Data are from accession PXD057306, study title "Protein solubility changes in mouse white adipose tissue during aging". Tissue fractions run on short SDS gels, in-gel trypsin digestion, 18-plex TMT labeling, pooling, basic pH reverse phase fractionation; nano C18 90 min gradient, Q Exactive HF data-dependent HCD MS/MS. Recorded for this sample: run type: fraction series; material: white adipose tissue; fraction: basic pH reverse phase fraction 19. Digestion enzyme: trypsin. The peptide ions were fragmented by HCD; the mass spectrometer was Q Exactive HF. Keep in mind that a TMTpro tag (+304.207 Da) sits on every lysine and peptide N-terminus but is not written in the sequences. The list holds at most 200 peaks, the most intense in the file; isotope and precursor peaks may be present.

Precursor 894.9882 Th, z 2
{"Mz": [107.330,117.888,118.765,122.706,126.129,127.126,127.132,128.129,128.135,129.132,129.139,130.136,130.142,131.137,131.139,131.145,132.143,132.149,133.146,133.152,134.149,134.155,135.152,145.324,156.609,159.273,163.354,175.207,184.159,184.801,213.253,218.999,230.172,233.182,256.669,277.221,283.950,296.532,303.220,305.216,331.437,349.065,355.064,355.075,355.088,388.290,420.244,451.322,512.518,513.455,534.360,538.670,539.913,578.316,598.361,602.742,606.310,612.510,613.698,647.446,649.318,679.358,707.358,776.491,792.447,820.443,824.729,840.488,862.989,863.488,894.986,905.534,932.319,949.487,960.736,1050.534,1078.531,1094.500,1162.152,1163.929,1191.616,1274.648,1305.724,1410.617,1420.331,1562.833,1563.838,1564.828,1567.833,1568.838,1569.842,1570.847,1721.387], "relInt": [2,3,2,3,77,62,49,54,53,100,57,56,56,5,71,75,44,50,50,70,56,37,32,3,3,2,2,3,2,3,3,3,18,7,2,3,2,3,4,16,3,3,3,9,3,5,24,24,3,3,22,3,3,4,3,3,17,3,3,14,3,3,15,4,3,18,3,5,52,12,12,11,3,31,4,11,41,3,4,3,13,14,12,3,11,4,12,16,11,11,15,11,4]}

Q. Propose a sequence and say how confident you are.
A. DGETLEELM(ox)K 0.99

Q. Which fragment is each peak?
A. 451.322 y1, 598.361 y2, 840.488 y4, 420.244 b1, 606.310 b3, 707.358 b4, 820.443 b5, 949.487 b6, 1078.531 b7, 1191.616 b8, 534.360 y2-CH4SO, 647.446 y3-CH4SO, 776.491 y4-CH4SO, 905.534 y5-CH4SO, 1305.724 y9-CH4SO, 1274.648 b9-CH4SO, 578.316 a3, 679.358 a4, 792.447 a5, 1050.534 a7, 862.989 precursor-CH4SO++, 894.986 precursor++, 305.216 intact tag, 126.129 reporter ion, 127.126 reporter ion, 127.132 reporter ion, 128.129 reporter ion, 128.135 reporter ion, 129.132 reporter ion, 129.139 reporter ion, 130.136 reporter ion, 130.142 reporter ion, 131.137 reporter ion, 131.139 reporter ion, 131.145 reporter ion, 132.143 reporter ion, 132.149 reporter ion, 133.146 reporter ion, 133.152 reporter ion, 134.149 reporter ion, 134.155 reporter ion, 135.152 reporter ion, 863.488 precursor-CH4SO++ iso1